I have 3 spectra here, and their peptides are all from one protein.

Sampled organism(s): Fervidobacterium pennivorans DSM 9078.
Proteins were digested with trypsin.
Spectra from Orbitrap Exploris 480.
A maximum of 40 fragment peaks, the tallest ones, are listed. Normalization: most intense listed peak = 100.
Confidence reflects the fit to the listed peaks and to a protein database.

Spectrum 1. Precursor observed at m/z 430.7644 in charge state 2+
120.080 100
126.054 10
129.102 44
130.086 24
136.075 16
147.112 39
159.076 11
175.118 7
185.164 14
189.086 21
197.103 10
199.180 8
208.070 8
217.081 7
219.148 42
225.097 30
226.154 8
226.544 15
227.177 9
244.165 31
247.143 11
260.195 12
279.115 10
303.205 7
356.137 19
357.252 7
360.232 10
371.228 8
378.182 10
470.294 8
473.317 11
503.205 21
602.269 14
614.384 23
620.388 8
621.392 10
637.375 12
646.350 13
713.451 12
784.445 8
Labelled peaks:
147.112 y1+ +K
244.165 y2+ +P
357.252 y3+ +L
614.384 y5+ +EK
713.451 y6+ +V
247.143 b2+ +FV
129.102 y1-H2O+
130.086 y1-NH3+
226.154 y2-H2O+
219.148 a2+
371.228 EKL internal
470.294 VEKL internal
120.080 imm. F
Best candidate: FVEKLPK
Match probability: 99%

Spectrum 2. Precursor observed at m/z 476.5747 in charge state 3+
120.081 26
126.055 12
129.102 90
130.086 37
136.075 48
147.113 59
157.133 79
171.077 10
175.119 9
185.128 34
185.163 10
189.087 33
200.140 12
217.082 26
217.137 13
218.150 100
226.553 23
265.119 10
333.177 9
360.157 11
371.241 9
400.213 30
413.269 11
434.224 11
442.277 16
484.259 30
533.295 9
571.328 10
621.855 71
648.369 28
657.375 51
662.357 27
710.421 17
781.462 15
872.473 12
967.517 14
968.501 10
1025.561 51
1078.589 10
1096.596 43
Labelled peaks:
175.119 y1+ +R
442.277 y4+ +PGL
662.357 y6+ +GY
400.213 y7++ +H
967.517 y9+ +PA
484.259 y9++
217.082 b2+ +SE
189.087 a2+
136.075 imm. Y
Best candidate: SEMLPAHGYPGLR
Match probability: 99%

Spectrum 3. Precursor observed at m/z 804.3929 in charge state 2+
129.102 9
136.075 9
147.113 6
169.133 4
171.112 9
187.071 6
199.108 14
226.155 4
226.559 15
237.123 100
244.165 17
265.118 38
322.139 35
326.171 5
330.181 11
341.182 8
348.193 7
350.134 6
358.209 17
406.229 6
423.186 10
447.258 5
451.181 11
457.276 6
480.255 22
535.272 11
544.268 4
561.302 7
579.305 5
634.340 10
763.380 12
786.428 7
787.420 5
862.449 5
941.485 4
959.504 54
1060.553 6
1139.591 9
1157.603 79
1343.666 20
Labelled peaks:
147.113 y1+ +K
406.229 y4+ +TGT
535.272 y5+ +E
634.340 y6+ +V
763.380 y7+ +E
862.449 y8+ +V
959.504 y9+ +P
480.255 y9++
1060.553 y10+ +T
1157.603 y11+ +P
579.305 y11++
1343.666 y13+ +GE
265.118 b2+ +TY
322.139 b3+ +G
451.181 b4+ +E
129.102 y1-H2O+
941.485 y9-H2O+
1139.591 y11-H2O+
237.123 a2+
423.186 a4+
171.112 PT-CO internal
187.071 GE internal
199.108 PT internal
326.171 PVE internal
350.134 YGE internal
136.075 imm. Y
Best candidate: TYGEPTPVEVETGTK
Match probability: 99%

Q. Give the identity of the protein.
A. Hydroxylamine reductase (hcp, H9UDV4).

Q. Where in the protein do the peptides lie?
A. TYGEPTPVEVETGTK (109-123), SEMLPAHGYPGLR (156-168), FVEKLPK (301-307).

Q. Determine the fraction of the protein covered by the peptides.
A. Residues covered: 35; residues in the protein: 433; coverage: 8%.